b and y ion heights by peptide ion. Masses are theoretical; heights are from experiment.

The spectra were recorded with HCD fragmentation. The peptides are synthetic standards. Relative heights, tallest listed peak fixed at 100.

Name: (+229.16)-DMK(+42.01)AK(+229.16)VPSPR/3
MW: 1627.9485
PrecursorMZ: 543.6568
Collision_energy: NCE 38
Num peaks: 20
175.119 26 y(1)
272.172 13 y(2)
323.675 4 b(3)(2+)
345.197 30 b(1)
359.194 6 b(4)(2+)
456.257 38 y(4)
456.795 5 y(6)(2+)
476.238 7 b(2)
492.314 11 y(7)(2+)
537.823 100 b(5)(2+)
555.325 12 y(5)
577.366 12 y(8)(2+)
587.357 87 b(6)(2+)
635.883 3 b(7)(2+)
642.887 48 y(9)(2+)
646.343 14 b(3)
679.399 39 b(8)(2+)
717.380 7 b(4)
912.583 2 y(6)
983.620 2 y(7)

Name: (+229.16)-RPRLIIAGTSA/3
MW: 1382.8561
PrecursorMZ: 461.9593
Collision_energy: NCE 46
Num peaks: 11
177.087 100 y(2)
320.216 44 b(3)(2+)
376.758 46 b(4)(2+)
386.271 27 b(1)
433.300 81 b(5)(2+)
483.324 8 b(2)
489.842 39 b(6)(2+)
525.361 38 b(7)(2+)
553.872 18 b(8)(2+)
752.509 7 b(4)
865.593 9 b(5)

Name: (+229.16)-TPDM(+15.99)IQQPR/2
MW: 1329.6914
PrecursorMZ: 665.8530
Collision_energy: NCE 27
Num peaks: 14
175.119 5 y(1)
272.172 16 y(2)
331.218 100 b(1)
400.230 4 y(3)
500.748 7 y(8)(2+)
528.289 4 y(4)
543.298 65 b(3)
641.373 3 y(5)
690.333 7 b(4)
788.408 27 y(6)
803.417 5 b(5)
931.476 3 b(6)
1000.488 30 y(8)
1059.534 9 b(7)

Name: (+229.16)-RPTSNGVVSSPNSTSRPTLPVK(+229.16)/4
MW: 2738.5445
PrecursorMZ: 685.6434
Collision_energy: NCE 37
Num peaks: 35
286.702 11 y(3)(2+)
336.206 2 b(4)(2+)
376.276 26 y(1)
386.271 6 b(1)
393.227 9 b(5)(2+)
421.738 35 b(6)(2+)
471.272 72 b(7)(2+)
475.344 6 y(2)
509.302 15 y(12)(3+)
520.806 52 b(8)(2+)
538.312 2 y(13)(3+)
563.861 6 y(8)(2+)
564.322 31 b(9)(2+)
572.397 46 y(3)
607.838 30 b(10)(2+)
614.385 7 y(9)(2+)
619.664 20 b(16)(3+)
657.901 20 y(10)(2+)
713.386 11 b(12)(2+)
714.922 24 y(11)(2+)
723.392 4 b(19)(3+)
756.902 4 b(13)(2+)
763.449 100 y(12)(2+)
785.447 6 b(5)
806.965 33 y(13)(2+)
842.468 19 b(6)
850.481 98 y(14)(2+)
883.581 26 y(6)
900.015 50 y(15)(2+)
941.537 20 b(7)
978.060 6 y(17)(2+)
1040.605 7 b(8)
1084.585 7 b(19)(2+)
1127.637 4 b(9)
1214.669 11 b(10)

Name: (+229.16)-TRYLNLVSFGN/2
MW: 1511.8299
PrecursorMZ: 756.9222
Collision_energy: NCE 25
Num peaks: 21
133.061 15 y(1)
190.082 32 y(2)
331.218 2 b(1)
337.151 28 y(3)
424.183 34 y(4)
439.258 5 b(5)(2+)
495.800 18 b(6)(2+)
523.251 7 y(5)
545.335 66 b(7)(2+)
588.851 65 b(8)(2+)
636.335 2 y(6)
650.382 2 b(3)
662.385 75 b(9)(2+)
690.896 100 b(10)(2+)
750.378 2 y(7)
763.466 4 b(4)
877.509 2 b(5)
990.593 6 b(6)
1089.662 22 b(7)
1176.694 8 b(8)
1323.762 2 b(9)